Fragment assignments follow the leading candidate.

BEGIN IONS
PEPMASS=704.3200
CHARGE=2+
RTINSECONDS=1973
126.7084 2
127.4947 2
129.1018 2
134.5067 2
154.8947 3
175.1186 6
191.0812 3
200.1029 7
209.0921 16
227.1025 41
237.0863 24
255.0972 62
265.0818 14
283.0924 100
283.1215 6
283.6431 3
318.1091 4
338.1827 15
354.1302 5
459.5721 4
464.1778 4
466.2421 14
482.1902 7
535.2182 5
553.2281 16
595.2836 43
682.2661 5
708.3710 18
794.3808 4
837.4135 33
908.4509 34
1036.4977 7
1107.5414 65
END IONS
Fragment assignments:
283.0924	b2-H2O
1107.5414	y9
595.2836	y4
908.4509	y7
837.4135	y6
708.3710	y5
553.2281	b5-H2O
338.1827	y2
466.2421	y3
1036.4977	y8
482.1902	b4-H2O
200.1029	AQ internal
175.1186	y1
354.1302	b3-H2O
682.2661	b6-H2O
Peptide matches:
- (+42.01)-EEAQAEIEQYR [99%]
Backbone bonds with an ion: 9 of 10 | Taxon: Homo sapiens

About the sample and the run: Taxonomy: Homo sapiens. The protein sample was treated with trypsin for digestion. The technique used to fragment the peptides was HCD.